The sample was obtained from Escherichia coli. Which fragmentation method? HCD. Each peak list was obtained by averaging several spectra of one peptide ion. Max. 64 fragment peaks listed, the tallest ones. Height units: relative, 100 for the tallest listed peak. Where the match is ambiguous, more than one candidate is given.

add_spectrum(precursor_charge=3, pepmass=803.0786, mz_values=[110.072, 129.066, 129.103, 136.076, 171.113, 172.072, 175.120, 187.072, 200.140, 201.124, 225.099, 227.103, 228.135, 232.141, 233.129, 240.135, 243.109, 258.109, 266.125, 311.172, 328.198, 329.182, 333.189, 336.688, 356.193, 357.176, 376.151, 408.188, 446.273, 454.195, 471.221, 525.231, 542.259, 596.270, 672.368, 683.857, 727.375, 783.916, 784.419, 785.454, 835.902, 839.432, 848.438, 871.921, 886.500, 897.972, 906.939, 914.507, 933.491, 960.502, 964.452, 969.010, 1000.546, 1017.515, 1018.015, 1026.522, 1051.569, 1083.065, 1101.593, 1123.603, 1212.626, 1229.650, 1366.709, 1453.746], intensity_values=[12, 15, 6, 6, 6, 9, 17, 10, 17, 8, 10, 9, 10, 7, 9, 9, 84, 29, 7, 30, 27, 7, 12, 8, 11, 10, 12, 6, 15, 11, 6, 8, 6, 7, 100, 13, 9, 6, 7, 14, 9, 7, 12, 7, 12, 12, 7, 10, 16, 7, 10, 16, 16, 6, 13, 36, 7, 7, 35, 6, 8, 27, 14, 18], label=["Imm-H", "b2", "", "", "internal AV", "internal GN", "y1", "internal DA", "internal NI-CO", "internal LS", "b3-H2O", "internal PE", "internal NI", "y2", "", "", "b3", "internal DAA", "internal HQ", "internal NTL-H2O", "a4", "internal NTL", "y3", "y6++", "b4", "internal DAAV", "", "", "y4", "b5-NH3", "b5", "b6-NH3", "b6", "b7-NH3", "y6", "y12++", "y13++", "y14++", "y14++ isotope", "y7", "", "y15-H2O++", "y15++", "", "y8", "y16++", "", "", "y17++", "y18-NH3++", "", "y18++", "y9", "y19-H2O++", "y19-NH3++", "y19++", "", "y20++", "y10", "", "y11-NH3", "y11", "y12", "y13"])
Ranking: {"AGNIDAAVELSHQTNTLPEITGR": "99%"}
Modifications: none
Calculated monoisotopic mass: 2406.2139 Da
Matched intensity: 89%
Backbone bonds with an ion: 20 of 22
Source protein: Putative oxidoreductase AegA (aegA, P37127)